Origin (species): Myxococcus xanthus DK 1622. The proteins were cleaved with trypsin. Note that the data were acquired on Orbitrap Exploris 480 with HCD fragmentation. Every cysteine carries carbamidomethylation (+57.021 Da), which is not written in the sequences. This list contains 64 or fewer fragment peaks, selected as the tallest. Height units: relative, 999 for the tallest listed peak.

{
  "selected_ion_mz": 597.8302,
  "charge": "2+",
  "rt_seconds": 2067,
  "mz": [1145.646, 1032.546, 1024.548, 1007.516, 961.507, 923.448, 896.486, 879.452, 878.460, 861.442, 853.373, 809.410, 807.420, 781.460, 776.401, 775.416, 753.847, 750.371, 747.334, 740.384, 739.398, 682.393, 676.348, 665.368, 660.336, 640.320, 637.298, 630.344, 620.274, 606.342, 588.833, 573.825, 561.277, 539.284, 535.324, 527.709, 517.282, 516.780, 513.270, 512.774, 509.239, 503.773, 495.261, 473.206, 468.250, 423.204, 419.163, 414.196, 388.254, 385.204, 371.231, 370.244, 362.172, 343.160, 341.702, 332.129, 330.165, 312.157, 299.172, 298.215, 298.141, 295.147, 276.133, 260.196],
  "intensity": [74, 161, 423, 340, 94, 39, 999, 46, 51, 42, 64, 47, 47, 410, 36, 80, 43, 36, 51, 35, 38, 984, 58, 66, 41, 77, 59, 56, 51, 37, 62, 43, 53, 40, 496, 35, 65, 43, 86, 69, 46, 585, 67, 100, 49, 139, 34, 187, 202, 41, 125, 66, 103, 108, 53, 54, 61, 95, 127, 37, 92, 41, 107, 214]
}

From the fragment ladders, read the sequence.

A neutral mass of 1193.646 Da follows from the precursor at m/z 597.8302 with charge 2+.

y ions: C-terminus first, starting mass water plus a proton (19.018):
y2 260.196: +241.178 = perhaps K + L/I (order unknown)
y3 388.254: +128.058 = Q
y4 535.324: +147.070 = F
y5 682.393: +147.069 = F
y6 781.460: +99.067 = V
y7 896.486: +115.026 = D
y8 1024.548: +128.062 = Q
Spacing between the final y ion and MH+: 170.11 = perhaps A + V, or G + L/I (order unknown)

b ladder, starting at 1.007 for a proton, read from the N-terminus:
b(n) 299.172: +298.165 = a gap that this step does not resolve
b(n) 414.196: +115.024 = D
b(n) 513.270: +99.074 = V
b(n) 660.336: +147.066 = F

So far the sequence reads (170.11 Da)QDVFFQ(241.178 Da), with masses in place of the unread parts.

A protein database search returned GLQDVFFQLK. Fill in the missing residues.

Gap 170.11 -> GL (170.106)
Gap 241.178 -> LK (241.179)
The peptide's calculated mass is 1193.644 Da.

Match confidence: 0.99
Ion assignments: [(260.196, "y2+"), (276.133, "internal-FQ"), (299.172, "b3+"), (341.702, "y5++"), (343.160, "internal-QDV"), (362.172, "internal-DVF"), (370.244, "y3-H2O+"), (371.231, "y3-NH3+"), (388.254, "y3+"), (414.196, "b4+"), (423.204, "internal-FFQ"), (495.261, "b5-H2O+"), (503.773, "y8-H2O++"), (509.239, "internal-DVFF"), (512.774, "y8++"), (513.270, "b5+"), (535.324, "y4+"), (588.833, "prec-H2O++"), (660.336, "b6+"), (665.368, "y5-NH3+"), (682.393, "y5+"), (781.460, "y6+"), (879.452, "y7-NH3+"), (896.486, "y7+"), (1007.516, "y8-NH3+"), (1024.548, "y8+")]